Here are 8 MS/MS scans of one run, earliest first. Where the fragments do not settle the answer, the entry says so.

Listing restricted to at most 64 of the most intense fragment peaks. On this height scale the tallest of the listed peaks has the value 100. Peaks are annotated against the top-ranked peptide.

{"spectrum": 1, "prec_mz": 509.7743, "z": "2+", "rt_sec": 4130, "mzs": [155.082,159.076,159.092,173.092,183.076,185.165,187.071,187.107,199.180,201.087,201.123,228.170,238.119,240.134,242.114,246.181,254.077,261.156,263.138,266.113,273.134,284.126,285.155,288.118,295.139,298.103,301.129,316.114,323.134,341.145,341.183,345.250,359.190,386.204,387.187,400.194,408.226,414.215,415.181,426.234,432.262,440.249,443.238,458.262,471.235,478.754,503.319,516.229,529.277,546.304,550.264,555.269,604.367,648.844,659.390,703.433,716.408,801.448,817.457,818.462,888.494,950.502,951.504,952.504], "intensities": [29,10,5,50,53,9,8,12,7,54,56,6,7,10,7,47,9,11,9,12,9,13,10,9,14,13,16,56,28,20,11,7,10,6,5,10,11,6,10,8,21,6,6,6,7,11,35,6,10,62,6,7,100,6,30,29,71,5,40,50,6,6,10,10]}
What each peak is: y2+ +VK 246.18, y3+ +V 345.25, y5+ +GT 503.32, y6+ +T 604.37, y7+ +V 703.43, y8+ +D 818.46, b2+ +[Formyl]-TA 201.09, b3+ +D 316.11, b4+ +V 415.18, b5+ +T 516.23, y2-H2O+ 228.17, b2-H2O+ 183.08, b3-H2O+ 298.10, a2+ 173.09, a3+ 288.12, a4+ 387.19, internal TG 159.08, internal AD 187.07, internal VT 201.12, internal VTGT 359.19
Interpretation: [Formyl]-TADVTGTVVK
Confidence in the match: high
Alternatives: EATGINWVK selected as M+1, very low

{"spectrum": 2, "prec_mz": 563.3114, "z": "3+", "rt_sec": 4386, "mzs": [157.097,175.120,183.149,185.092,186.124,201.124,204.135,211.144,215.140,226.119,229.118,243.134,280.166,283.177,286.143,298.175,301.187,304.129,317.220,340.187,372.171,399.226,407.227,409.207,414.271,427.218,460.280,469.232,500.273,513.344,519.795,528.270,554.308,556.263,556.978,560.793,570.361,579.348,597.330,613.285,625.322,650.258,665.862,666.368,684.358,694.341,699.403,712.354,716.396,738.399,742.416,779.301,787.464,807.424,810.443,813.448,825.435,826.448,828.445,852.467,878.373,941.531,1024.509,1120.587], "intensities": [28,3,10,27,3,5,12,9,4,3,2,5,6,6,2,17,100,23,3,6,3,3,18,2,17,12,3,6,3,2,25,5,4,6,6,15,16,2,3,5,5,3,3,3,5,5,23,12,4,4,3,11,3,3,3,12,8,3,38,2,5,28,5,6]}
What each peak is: y3+ +GIK 317.22, y5+ +YV 579.35, y6+ +Y 742.42, y10+ 1120.59, y10++ 560.79, y12++ +PL 665.86, b2+ +EV 229.12, b3-NH3+ 340.19, a2+ 201.12, parent-H2O+++ 556.98, y12++ iso1 666.37
Interpretation: EVKPLPGSHYYVGIK selected as M+1
Confidence in the match: moderate

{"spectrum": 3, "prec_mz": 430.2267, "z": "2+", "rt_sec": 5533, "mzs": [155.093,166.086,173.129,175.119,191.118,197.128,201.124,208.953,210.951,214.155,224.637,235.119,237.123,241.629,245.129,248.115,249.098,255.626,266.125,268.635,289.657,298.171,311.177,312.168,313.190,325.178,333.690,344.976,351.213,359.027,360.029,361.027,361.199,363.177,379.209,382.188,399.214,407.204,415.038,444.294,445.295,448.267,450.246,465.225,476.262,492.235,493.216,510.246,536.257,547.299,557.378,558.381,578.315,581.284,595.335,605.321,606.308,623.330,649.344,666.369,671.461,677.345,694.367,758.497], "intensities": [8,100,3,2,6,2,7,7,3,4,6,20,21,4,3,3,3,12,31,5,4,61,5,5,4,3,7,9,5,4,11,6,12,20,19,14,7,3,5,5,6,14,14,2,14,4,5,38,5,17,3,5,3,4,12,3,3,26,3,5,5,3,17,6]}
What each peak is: y1+ +F 166.09, y2+ +A 237.12, b2+ +FP 245.13, b3+ +H 382.19, b4+ +Q 510.25, b4++ 255.63, b5+ +I 623.33, b5++ 312.17, b6+ +A 694.37, b4-H2O+ 492.24, b4-NH3+ 493.22, b5-H2O+ 605.32, b5-NH3+ 606.31, b6-NH3+ 677.35, a5+ 595.34, a6+ 666.37, internal QIA 313.19, internal PHQ 363.18, internal HQI 379.21, internal HQIA 450.25, internal PHQI 476.26, internal PHQIA 547.30
Interpretation: FPHQIAF
Confidence in the match: high

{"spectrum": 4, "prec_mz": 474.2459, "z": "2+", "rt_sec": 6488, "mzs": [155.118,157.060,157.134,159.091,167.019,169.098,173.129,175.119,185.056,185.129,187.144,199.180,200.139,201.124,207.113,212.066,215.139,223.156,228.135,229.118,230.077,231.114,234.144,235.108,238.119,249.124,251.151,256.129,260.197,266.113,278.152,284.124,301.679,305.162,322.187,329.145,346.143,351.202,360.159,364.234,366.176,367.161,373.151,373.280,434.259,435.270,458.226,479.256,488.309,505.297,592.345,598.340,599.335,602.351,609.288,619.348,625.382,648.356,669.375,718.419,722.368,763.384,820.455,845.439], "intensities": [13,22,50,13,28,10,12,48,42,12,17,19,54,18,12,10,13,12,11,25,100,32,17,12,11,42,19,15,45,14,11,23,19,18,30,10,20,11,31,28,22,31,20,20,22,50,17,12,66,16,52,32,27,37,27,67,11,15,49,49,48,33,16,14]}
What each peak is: y2+ +IK 260.20, y3+ +I 373.28, y4+ +D 488.31, y5+ +M 619.35, y6+ +V 718.42, b2+ +NN[Deamidated] 230.08, b3+ +V 329.15, y6-NH3++ 351.20, b2-H2O+ 212.07, internal N[Deamidated]VM 346.14, internal MDI 360.16
Interpretation: NN[Deamidated]VMDIIK
Confidence in the match: low
Alternatives: N[Deamidated]NVMDIIK, low

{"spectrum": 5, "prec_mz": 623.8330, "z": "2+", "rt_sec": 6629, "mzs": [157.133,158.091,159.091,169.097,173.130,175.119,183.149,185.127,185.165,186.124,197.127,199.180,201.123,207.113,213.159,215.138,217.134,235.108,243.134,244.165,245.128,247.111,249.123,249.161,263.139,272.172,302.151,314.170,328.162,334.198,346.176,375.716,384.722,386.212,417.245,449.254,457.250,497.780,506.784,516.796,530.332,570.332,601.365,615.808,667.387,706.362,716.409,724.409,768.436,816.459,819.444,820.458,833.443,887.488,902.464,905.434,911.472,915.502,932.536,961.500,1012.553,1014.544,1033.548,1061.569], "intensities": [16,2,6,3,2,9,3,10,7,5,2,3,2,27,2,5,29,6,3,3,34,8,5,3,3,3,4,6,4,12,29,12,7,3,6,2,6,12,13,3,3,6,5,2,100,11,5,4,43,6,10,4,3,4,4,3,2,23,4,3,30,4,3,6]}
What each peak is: y1+ +R 175.12, y2+ +P 272.17, y3+ +N 386.21, y4+ +A 457.25, y5+ +I 570.33, y6+ +P 667.39, y6++ 334.20, y7+ +T 768.44, y7++ 384.72, y8+ +F 915.50, y9+ +P 1012.55, y9++ 506.78, b2+ +SF 235.11, y1-NH3+ 158.09, y7-H2O++ 375.72, y8-H2O++ 449.25, y9-H2O++ 497.78, a2+ 207.11, internal IA-CO 157.13, internal IA 185.13, internal FP-CO 217.13, internal FP 245.13, internal FT 249.12, internal PFT 346.18
Interpretation: SFPFTPIANPR
Confidence in the match: very high

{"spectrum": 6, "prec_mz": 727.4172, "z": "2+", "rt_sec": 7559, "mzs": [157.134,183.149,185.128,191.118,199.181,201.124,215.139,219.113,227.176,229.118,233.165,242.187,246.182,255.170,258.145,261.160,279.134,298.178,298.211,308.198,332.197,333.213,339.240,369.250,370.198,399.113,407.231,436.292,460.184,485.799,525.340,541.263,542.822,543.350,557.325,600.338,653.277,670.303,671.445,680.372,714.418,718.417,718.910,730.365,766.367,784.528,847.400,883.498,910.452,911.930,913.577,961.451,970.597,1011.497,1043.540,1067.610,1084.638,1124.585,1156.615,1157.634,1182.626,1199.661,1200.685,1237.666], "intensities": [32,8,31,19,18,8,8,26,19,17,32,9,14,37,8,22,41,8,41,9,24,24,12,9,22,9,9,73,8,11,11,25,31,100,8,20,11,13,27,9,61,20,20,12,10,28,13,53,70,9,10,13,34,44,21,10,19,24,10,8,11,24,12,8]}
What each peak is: y2+ +VK 246.18, y3+ +S 333.21, y5+ +PL 543.35, y6+ +K 671.45, y7+ +L 784.53, y8+ +E 913.58, y9+ +G 970.60, y9++ 485.80, y10+ +N 1084.64, y10++ 542.82, y11+ +D 1199.66, y11++ 600.34, b2+ +[Formyl]-LL 255.17, b3+ +D 370.20, b5+ +NG 541.26, b6+ +E 670.30, y5-H2O+ 525.34, y10-NH3+ 1067.61, b6-NH3+ 653.28, b7-NH3+ 766.37, a2+ 227.18, parent-H2O++ 718.42, parent-NH3++ 718.91, internal PLS 298.18, internal LKP 339.24
Interpretation: [Formyl]-LLDNGELKPLSVK
Confidence in the match: high

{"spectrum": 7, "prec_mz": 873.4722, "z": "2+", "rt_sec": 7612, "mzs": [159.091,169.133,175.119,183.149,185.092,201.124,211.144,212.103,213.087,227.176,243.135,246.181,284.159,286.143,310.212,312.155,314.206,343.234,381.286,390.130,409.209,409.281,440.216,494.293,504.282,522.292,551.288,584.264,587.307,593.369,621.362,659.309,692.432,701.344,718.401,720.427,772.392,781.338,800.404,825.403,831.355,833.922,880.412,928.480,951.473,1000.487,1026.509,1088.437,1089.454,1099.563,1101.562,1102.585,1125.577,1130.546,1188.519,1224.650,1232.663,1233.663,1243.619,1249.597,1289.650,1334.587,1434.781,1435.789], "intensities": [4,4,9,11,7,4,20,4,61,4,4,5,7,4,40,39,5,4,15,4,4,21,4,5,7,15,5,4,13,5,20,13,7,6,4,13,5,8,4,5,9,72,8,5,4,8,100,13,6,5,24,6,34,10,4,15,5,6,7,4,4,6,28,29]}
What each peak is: y2+ +VK 246.18, y5+ +PED 587.31, y6+ +N 701.34, y9+ +PEV 1026.51, y10+ +V 1125.58, y11+ +V 1224.65, y13+ +PL 1434.78, b2+ +PD 213.09, b3+ +V 312.16, b4+ +P 409.21, b5+ +L 522.29, b6+ +V 621.36, b7+ +V 720.43, b5-H2O+ 504.28, a2+ 185.09, a3+ 284.16, a5+ 494.29, a6+ 593.37, a7+ 692.43, internal PL-CO 183.15, internal PL 211.14, internal NP 212.10, internal VPL 310.21, internal VPLV 409.28, internal PEVN 440.22, y13+ iso1 1435.79
Interpretation: PDVPLVVPEVNPEDVK
Confidence in the match: very high

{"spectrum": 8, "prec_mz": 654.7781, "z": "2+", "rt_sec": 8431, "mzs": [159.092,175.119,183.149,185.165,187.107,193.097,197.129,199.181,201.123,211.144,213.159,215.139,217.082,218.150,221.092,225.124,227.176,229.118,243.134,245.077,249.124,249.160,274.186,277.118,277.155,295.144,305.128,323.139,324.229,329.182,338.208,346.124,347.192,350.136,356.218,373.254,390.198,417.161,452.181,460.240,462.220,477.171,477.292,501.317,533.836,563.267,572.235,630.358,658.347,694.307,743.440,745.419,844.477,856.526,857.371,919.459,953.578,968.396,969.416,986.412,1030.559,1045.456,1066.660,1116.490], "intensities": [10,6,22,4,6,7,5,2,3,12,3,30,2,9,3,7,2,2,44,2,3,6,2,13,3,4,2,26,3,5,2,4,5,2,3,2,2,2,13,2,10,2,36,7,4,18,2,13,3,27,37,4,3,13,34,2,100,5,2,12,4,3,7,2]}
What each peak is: y2+ +AK 218.15, y3+ +E 347.19, y4+ +D 462.22, y5+ +T 563.27, y6+ +M 694.31, y7+ +Y 857.37, y8+ +E 986.41, b2+ +[Formyl]-FF 323.14, b3+ +E 452.18, y2-NH3+ 201.12, y3-H2O+ 329.18, y8-H2O+ 968.40, b2-H2O+ 305.13, a2+ 295.14, internal TDE 346.12, internal TDEA 417.16
Interpretation: [Formyl]-FFEYMTDEAK
Confidence in the match: high

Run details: Species: Aquifex aeolicus. Sample conditions: strain: VF5; material: cells; medium: SME mineral medium with thiosulfate under H2/CO2; time: late exponential phase; extract: total protein extract (5% SDS), S-Trap digestion. The protein sample was treated with trypsin for digestion. MS/MS on Q Exactive, fragmentation by HCD.